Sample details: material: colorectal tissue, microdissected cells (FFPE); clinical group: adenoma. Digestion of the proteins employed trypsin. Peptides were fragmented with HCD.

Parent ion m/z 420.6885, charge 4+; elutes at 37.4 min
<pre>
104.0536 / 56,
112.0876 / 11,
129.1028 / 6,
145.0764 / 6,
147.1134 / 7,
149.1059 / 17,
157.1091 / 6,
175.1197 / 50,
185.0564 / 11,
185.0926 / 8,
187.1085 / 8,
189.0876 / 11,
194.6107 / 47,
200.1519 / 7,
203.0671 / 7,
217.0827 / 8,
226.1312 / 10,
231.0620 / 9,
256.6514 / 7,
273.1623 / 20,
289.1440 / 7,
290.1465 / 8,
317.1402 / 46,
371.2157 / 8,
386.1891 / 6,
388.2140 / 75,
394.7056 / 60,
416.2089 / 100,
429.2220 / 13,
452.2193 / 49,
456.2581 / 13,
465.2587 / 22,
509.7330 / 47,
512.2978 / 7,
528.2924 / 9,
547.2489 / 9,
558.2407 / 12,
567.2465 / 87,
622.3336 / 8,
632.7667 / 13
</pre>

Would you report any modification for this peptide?
Yes. On the peptide: carbamidomethylation on C2.

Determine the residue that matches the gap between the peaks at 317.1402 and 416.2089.
The spacing of 99.0687 matches valine (V), whose residue mass is 99.0684.

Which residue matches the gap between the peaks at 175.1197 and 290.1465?
The gap comes to 115.0268. The residue that fits is aspartate (D), residue mass 115.0269.

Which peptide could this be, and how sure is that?
  RC[+57.0215]VMDDDNEVRDR 99%

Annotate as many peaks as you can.
416.2089: b3; 567.2465: y9++; 388.2140: a3; 394.7056: y6++; 104.0536: immonium M; 175.1197: y1; 452.2193: y7++; 509.7330: y8++; 317.1402: b2; 273.1623: y4++; 429.2220: y3-NH3; 632.7667: y10++; 558.2407: y9-H2O++; 112.0876: immonium R-NH3; 231.0620: int. DD; 528.2924: y4-NH3; 547.2489: b4; 290.1465: y2; 289.1440: a2; 203.0671: int. DD-CO; 157.1091: y1-H2O; 386.1891: y6-NH3++

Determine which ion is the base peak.
m/z 416.2089 is identified as b3, representing the first 3 residues (RCV), charge 1+.